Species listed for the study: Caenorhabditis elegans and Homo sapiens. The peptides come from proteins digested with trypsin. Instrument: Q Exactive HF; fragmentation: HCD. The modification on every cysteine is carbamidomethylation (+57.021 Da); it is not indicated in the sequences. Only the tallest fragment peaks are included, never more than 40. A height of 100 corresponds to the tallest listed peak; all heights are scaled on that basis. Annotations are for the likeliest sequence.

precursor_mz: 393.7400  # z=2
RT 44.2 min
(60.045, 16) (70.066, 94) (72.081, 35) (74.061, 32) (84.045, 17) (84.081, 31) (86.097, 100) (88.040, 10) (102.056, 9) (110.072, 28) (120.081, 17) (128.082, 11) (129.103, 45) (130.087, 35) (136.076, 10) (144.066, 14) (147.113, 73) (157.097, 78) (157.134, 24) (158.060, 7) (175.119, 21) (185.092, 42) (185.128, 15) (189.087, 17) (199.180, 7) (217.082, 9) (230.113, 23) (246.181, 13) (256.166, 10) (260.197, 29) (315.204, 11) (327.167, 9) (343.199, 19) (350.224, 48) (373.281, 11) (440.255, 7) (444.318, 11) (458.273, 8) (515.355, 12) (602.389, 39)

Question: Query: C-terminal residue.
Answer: It is lysine (K).

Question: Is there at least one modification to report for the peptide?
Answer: No modifications to list.

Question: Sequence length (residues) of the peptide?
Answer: 8 residues.

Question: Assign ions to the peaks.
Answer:
immonium L/I: 86.097
immonium P: 70.066
a2: 157.097
y1: 147.113
y7++: 350.224
y1-H2O: 129.103
b2: 185.092
y6: 602.389
y1-NH3: 130.087
immonium K-NH3: 84.081
y2: 260.197
AL-CO internal: 157.134
SAA internal: 230.113
SAAL internal: 343.199
a1: 60.045
AL internal: 185.128
y5: 515.355
y3: 373.281
y4: 444.318
AAL internal: 256.166
PSAA internal: 327.167

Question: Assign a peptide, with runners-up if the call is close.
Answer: SPSAALLK [very strong]

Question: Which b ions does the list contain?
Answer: b2.

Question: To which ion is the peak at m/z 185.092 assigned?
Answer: Peak at m/z 185.092, assigned b2: the first 2 residues (SP), charge 1+.